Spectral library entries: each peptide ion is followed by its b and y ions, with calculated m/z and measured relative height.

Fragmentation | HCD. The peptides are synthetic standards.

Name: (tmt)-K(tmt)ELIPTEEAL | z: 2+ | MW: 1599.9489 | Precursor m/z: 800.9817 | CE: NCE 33
132.1019[6] (y1); 203.1390[9] (y2); 332.1816[2] (y3); 461.2242[1] (y4);
520.3494[8] (b5++); 570.8733[22] (b6++); 587.4281[5] (b1); 635.3946[50] (b7++);
659.3246[30] (y6); 699.9159[100] (b8++); 716.4707[11] (b2); 735.4344[62] (b9++);
772.4087[2] (y7); 829.5547[36] (b3); 942.6389[69] (b4); 1140.7393[3] (b6);
1269.7819[4] (b7); 1398.8245[1] (b8)

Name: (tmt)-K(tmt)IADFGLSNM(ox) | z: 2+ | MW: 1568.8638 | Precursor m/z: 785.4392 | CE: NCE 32
166.0532[33] (y1); 280.0962[24] (y2); 367.1282[19] (y3); 480.2122[3] (y4);
517.3259[18] (b5++); 537.2337[2] (y5); 545.8367[85] (b6++); 587.4281[22] (b1);
602.3787[89] (b7++); 645.8947[83] (b8++); 684.3021[7] (y6); 700.5121[14] (b2);
702.9162[100] (b9++); 771.5493[14] (b3); 799.3291[1] (y7); 886.5762[71] (b4);
1033.6447[22] (b5); 1090.6661[48] (b6); 1203.7501[50] (b7); 1290.7822[23] (b8);
1404.8251[12] (b9)

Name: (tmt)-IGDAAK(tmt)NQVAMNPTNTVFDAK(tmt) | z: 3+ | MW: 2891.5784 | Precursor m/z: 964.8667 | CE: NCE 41
343.2543[25] (b1); 376.2757[59] (y1); 400.2757[8] (b2); 447.3128[100] (y2);
507.8210[7] (b6++); 515.3027[64] (b3); 562.3398[27] (y3); 564.8425[22] (b7++);
586.3398[12] (b4); 628.8718[74] (b8++); 657.3769[12] (b5); 678.4060[35] (b9++);
709.4082[34] (y4); 713.9246[35] (b10++); 779.4448[12] (b11++); 808.4766[9] (y5);
836.4662[19] (b12++); 909.5243[12] (y6); 1014.6348[4] (b6); 1023.5672[7] (y7);
1221.6677[5] (y9); 1355.8047[5] (b9)

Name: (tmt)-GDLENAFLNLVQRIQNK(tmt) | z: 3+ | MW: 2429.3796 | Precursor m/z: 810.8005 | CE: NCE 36
287.1917[14] (b1); 376.2757[33] (y1); 402.2186[100] (b2); 444.2849[10] (y5++);
490.3187[33] (y2); 508.3141[10] (y6++); 515.3027[24] (b3); 557.8483[10] (y7++);
614.3904[10] (y8++); 618.3773[38] (y3); 644.3453[38] (b4); 671.4119[14] (y9++);
727.9539[14] (y10++); 731.4613[33] (y4); 758.3882[33] (b5); 801.4881[14] (y11++);
829.4253[52] (b6); 837.0067[14] (y12++); 850.4701[19] (b13++); 894.0281[33] (y13++);
907.0121[5] (b14++); 958.5494[19] (y14++); 971.0414[10] (b15++); 976.4937[38] (b7);
1015.0914[48] (y15++); 1015.6210[57] (y6); 1028.0629[10] (b16++); 1072.6049[10] (y16++);
1089.5778[14] (b8); 1114.6895[10] (y7); 1203.6207[19] (b9); 1316.7048[10] (b10);
1341.8164[10] (y9); 1415.7732[5] (b11); 1454.9005[5] (y10)

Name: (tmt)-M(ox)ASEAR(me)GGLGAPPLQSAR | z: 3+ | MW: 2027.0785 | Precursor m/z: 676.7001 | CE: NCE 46
175.1190[97] (y1); 246.1561[15] (y2); 333.1881[16] (y3); 336.1954[7] (y6++);
377.2056[6] (b1); 384.7218[30] (y7++); 461.2467[21] (y4); 574.3307[16] (y5);
595.3135[22] (b10++); 630.8320[21] (b11++); 647.3729[26] (y13++); 664.3173[6] (b4);
671.3835[71] (y6); 682.8915[37] (y14++); 747.4128[10] (y15++); 768.4363[100] (y7);
826.4474[28] (y17++); 839.4734[17] (y8); 896.4948[60] (y9); 905.4712[13] (b6);
1009.5789[14] (y10); 1066.6003[15] (y11); 1123.6218[57] (y12)

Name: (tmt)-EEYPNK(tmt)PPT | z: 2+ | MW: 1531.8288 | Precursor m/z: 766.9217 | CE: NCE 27
217.1183[4] (y2); 314.1711[35] (y3); 359.2128[10] (b1); 441.7660[1] (y6++);
488.2554[27] (b2); 610.3398[100] (b6++); 651.3187[36] (b3); 658.8661[20] (b7++);
671.4290[7] (y4); 707.3926[2] (b8++); 748.3715[2] (b4); 785.4719[2] (y5);
862.4144[6] (b5); 882.5247[34] (y6); 1045.5880[12] (y7); 1174.6306[6] (y8);
1219.6724[22] (b6)

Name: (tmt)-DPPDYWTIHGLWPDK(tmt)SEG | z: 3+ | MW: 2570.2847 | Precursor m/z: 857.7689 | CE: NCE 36
345.1971[53] (b1); 442.2499[7] (b2); 524.2690[5] (y7++); 649.3718[34] (y4);
654.3297[40] (b4); 677.8351[24] (b9++); 706.3458[43] (b10++); 762.8879[5] (b11++);
764.3987[8] (y5); 817.3929[37] (b5); 861.4515[100] (y6); 1003.4723[12] (b6);
1047.5309[31] (y7); 1104.5199[19] (b7); 1114.0547[7] (y17++); 1160.6149[8] (y8);
1217.6364[51] (y9)

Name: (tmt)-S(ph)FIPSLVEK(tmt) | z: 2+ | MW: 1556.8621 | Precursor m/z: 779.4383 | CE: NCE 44
376.2757[100] (y1); 397.1686[43] (b1); 451.2814[2] (y6++); 505.3183[70] (y2);
544.2370[4] (b2); 604.3867[39] (y3); 657.3210[11] (b3); 717.4708[15] (y4);
804.5028[14] (y5); 901.5556[81] (y6); 1014.6396[6] (y7); 1161.7081[2] (y8)

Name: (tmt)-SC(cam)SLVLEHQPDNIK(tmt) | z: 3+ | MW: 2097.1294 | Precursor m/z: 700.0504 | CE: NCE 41
317.2022[9] (b1); 376.2757[66] (y1); 477.2329[9] (b2); 489.3598[14] (y2);
564.2649[37] (b3); 578.3051[6] (b8++); 603.4027[37] (y3); 642.3344[6] (b9++);
677.3490[94] (b4); 718.4297[14] (y4); 776.4174[100] (b5); 815.4824[73] (y5);
889.5015[52] (b6); 1018.5441[62] (b7); 1155.6029[3] (b8)